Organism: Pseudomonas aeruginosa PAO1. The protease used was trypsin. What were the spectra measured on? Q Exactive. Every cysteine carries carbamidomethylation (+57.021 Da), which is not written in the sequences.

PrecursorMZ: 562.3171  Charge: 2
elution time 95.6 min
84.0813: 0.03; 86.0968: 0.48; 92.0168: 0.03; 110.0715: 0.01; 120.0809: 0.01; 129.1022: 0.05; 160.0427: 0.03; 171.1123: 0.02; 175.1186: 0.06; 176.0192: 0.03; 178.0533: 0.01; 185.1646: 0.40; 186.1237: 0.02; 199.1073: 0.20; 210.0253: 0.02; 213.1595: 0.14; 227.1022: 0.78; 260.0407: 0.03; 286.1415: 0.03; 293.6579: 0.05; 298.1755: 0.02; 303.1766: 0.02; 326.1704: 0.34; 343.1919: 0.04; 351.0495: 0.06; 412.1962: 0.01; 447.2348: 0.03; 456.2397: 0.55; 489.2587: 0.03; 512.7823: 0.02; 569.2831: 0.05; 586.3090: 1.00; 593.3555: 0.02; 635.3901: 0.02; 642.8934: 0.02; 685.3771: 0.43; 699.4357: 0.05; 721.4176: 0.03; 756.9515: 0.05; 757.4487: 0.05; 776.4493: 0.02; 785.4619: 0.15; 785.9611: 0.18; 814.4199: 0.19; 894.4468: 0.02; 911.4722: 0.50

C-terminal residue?
Arginine [R].

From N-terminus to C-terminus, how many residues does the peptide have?
9 residues.

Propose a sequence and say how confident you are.
VLPEVPWQR
Probability: 99%

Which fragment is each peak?
L/I immonium 86.10, y1 175.12, a2 185.16, int PE-CO 199.11, b2 213.16, int PE 227.10, y4++ 293.66, y2 303.18, int PEV 326.17, y5++ 343.19, int PWQ 412.20, y7-H2O++ 447.23, y7++ 456.24, y3 489.26, y8++ 512.78, y4-NH3 569.28, y4 586.31, y5 685.38, y6 814.42, y7-NH3 894.45, y7 911.47

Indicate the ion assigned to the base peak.
The ion observed at m/z 586.3090 is y4. It represents the last 4 residues (PWQR), charge 1+.

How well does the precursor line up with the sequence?
Error +0.9 ppm vs. calculated m/z 562.3166.

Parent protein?
Pyochelin synthetase PchF (pchF, Q9HWG4), residues 136 to 144.

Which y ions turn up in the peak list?
y1, y2, y3, y4, y5, y6, y7 and y8.